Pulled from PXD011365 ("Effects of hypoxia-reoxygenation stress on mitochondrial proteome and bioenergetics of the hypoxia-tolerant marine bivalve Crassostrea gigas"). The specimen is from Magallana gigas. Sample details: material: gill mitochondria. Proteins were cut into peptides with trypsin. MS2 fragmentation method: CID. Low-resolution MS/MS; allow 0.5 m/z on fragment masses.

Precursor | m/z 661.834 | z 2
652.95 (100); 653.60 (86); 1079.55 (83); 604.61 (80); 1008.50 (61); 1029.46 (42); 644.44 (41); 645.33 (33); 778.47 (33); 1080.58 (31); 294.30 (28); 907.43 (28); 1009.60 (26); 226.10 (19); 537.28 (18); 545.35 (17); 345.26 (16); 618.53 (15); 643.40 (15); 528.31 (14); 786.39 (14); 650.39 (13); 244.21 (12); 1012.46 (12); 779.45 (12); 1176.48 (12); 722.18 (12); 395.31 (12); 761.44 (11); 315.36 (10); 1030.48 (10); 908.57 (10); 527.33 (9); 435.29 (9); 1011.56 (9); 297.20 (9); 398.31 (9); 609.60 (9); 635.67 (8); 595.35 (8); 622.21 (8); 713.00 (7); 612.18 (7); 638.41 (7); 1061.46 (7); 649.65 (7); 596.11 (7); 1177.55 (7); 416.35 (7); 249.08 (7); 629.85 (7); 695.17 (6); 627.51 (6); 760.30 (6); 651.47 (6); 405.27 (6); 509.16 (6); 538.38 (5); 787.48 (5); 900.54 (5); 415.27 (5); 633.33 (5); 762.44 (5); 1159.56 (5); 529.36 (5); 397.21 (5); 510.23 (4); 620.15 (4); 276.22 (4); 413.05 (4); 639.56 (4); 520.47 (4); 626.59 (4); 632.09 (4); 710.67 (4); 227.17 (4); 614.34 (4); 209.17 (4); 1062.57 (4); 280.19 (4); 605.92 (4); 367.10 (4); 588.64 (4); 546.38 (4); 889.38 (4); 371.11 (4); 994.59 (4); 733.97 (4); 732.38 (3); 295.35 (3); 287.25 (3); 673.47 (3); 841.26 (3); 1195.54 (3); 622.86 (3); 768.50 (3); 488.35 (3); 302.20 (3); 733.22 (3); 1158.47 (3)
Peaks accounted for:
- 652.95: parent-H2O^2
- 1079.55: y9
- 604.61: y10^2
- 1008.50: y8
- 1029.46: b9
- 778.47: y6
- 1080.58: y9 iso1
- 294.30: y2
- 907.43: y7
- 1009.60: y8 iso1
- 226.10: b2-H2O
- 537.28: y4
- 545.35: b5
- 528.31: b5-NH3
- 786.39: b7
- 650.39: y5
- 244.21: b2
- 1012.46: b9-NH3
- 779.45: y6 iso1
- 1176.48: b10
- 761.44: y6-NH3
- 1030.48: b9 iso1
- 908.57: y7 iso1
- 527.33: b5-H2O
- 1011.56: b9-H2O
- 297.20: b3-H2O
- 398.31: b4-H2O
- 595.35: y10-H2O^2
- 1061.46: y9-H2O
- 1177.55: b10 iso1
- 416.35: b4
- 651.47: y5 iso1
- 405.27: y3-H2O
- 538.38: y4 iso1
- 787.48: b7 iso1
- 900.54: b8
- 633.33: y5-NH3
- 762.44: y6-NH3 iso1
- 1159.56: b10-NH3
- 529.36: b5-NH3 iso1
- 276.22: y2-H2O
- 546.38: b5 iso1
- 889.38: y7-H2O
- 287.25: a3
- 673.47: b6
- 768.50: b7-H2O
- 1158.47: b10-H2O
Candidate peptides: {"DKATEQLNEFK": "99%"}
PTMs: none
Monoisotopic mass: 1321.6514 Da
Matched intensity: 64%
Observed mass: 1321.653 Da